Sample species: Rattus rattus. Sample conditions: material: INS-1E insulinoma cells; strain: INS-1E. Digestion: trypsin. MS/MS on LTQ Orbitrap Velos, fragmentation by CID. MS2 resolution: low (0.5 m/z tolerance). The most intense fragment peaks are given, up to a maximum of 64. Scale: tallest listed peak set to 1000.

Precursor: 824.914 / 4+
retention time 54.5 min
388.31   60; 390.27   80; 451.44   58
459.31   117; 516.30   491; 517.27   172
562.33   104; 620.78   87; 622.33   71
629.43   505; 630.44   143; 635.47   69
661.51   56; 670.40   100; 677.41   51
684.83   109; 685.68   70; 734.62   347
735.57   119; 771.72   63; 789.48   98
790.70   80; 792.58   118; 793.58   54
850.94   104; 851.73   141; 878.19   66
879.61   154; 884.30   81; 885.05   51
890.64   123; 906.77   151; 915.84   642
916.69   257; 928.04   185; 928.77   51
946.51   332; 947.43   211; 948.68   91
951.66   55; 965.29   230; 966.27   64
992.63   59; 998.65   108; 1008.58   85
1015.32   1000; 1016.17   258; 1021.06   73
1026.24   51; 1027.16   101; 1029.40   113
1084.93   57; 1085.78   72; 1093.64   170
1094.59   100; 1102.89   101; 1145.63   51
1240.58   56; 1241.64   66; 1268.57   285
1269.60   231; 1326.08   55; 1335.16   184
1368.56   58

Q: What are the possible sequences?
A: [iTRAQ8plex]-SYDFEFM[Oxidation]QVEK[iTRAQ8plex]PYESYIGANVR (near certain, 99%)

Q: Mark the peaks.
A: 388.31 [y3] | 459.31 [y4] | 516.30 [y5] | 517.27 [y5+i] | 629.43 [y6] | 630.44 [y6+i] | 670.40 [b3] | 734.62 [b9(2+)] | 789.48 [a4] | 792.58 [y7] | 793.58 [y7+i] | 850.94 [y12(2+)] | 879.61 [y8] | 906.77 [y13-H2O(2+)] | 915.84 [y13(2+)] | 946.51 [b5] | 947.43 [b5+i] | 965.29 [y14(2+)] | 1008.58 [y9] | 1015.32 [b11(2+)] | 1029.40 [y15(2+)] | 1093.64 [b6] | 1094.59 [b6+i] | 1102.89 [y16(2+)] | 1268.57 [y11] | 1269.60 [y11+i] | 1368.56 [b8]